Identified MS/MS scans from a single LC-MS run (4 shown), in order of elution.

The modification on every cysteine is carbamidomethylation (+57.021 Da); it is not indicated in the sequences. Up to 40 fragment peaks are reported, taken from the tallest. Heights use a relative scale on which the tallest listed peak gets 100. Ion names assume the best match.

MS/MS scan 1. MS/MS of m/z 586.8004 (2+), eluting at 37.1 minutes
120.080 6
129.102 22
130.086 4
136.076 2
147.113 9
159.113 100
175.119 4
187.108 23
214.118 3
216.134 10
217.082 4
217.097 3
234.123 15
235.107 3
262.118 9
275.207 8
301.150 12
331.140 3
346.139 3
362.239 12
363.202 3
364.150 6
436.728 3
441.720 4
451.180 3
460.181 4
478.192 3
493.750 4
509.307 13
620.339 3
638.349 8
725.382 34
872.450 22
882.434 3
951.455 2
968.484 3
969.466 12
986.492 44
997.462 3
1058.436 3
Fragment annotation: y1 (147.113), y2 (275.207), y3 (362.239), y4 (509.307), y5 (638.349), y6 (725.382), y7 (872.450), y7(2+) (436.728), y8 (986.492), y8(2+) (493.750), b2 (187.108), b3 (301.150), y1-H2O (129.102), y1-NH3 (130.086), y5-H2O (620.339), y8-H2O (968.484), y8-NH3 (969.466), a2 (159.113), internal VN (214.118), internal SK (216.134), internal SE (217.082), internal FS-H2O (217.097), internal NF-CO (234.123), internal FS (235.107), internal NF (262.118), internal FSE-H2O (346.139), internal FSK (363.202), internal FSE (364.150), internal SEFS (451.180), internal NFSE (478.192), Imm-F (120.080)
ID: SVNFSEFSKK, 99%
PTMs: none
Share of listed intensity explained: 93%
Bond coverage: 8 of 9
Taxon: Homo sapiens
Order not fixed by the main ion series: S1-V2

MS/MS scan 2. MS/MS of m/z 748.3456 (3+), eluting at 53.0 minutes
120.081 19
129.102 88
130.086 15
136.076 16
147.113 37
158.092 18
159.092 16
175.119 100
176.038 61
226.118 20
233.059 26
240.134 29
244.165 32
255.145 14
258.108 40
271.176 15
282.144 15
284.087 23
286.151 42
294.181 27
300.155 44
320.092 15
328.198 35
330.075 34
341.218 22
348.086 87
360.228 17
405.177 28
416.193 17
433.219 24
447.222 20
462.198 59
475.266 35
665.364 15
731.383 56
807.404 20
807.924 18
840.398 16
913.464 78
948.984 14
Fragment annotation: y1 (147.113), y2 (294.181), y5 (665.364), y12(2+) (807.404), y14(2+) (913.464), y15(2+) (948.984), y1-H2O (129.102), y1-NH3 (130.086), Imm-F (120.081), Imm-Y (136.076), Imm-W (159.092)
ID: [Carbamyl]-MGDAPDYDRSQWLNEKFK, 90%
PTMs: carbamylation on the N-terminus
Share of listed intensity explained: 26%
Bond coverage: 6 of 17
Order not fixed by the main ion series: M1-D3, P5-D6, Y7-L13, N14-K16

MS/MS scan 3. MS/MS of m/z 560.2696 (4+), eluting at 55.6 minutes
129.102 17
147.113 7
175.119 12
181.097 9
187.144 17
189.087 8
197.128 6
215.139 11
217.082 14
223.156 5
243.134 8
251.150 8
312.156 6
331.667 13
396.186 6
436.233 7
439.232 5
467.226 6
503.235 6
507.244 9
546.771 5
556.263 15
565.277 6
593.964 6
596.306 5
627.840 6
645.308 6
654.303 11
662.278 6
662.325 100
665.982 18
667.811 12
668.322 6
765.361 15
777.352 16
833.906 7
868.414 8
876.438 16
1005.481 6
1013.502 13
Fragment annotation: y1 (175.119), y3 (436.233), y4 (565.277), y5 (662.325), y5(2+) (331.667), y6 (777.352), y8(2+) (507.244), y10(2+) (627.840), y12(2+) (765.361), y13(3+) (556.263), y14(3+) (593.964), y16(3+) (665.982), b2 (243.134), y5-NH3 (645.308), b3-H2O (312.156), a2 (215.139), internal SE-CO (189.087), internal SE (217.082), internal LH-CO (223.156), internal LH (251.150), internal SELH (467.226)
ID: Q[Deamidated]LSELHCDKLHVDPENFR, 98%
PTMs: deamidation on Q1
Share of listed intensity explained: 64%
Bond coverage: 11 of 17
Taxon: Homo sapiens
Order not fixed by the main ion series: Q1-L2, S3-E4, C7-D8, K9-L10, H11-V12, N16-F17

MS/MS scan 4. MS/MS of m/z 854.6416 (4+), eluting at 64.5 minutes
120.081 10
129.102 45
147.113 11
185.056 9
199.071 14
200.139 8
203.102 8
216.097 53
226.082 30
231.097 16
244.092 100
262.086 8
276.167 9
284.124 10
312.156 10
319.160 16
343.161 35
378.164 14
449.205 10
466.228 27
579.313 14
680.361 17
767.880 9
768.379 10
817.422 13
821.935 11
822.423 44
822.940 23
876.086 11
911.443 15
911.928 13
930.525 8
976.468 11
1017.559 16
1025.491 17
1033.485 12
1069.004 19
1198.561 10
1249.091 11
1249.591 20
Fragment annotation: y1 (147.113), y3 (319.160), y4 (466.228), y5 (579.313), y6 (680.361), y7 (817.422), b2 (244.092), b3 (343.161), y1-H2O (129.102), y4-NH3 (449.205), b2-H2O (226.082), a2 (216.097), internal AK (200.139), internal TE-CO (203.102), internal TE (231.097), internal TC (262.086), internal TEF (378.164), Imm-F (120.081)
ID: NEVTEFAKTCVADESAENCDKSLHTLFGDK, 90%
PTMs: only the fixed ones
Share of listed intensity explained: 58%
Bond coverage: 8 of 29
Taxon: Homo sapiens
Order not fixed by the main ion series: N1-E2, T4-L23, G28-D29

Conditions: Organism of origin: Homo sapiens. Sample conditions: clinical group: histologically normal; time: fetal; material: gut; extract: basic reversed-phase peptide fractionation; method: basic reversed-phase fractionation, LTQ Orbitrap Elite; fraction: 08. The technique used to fragment the peptides was HCD.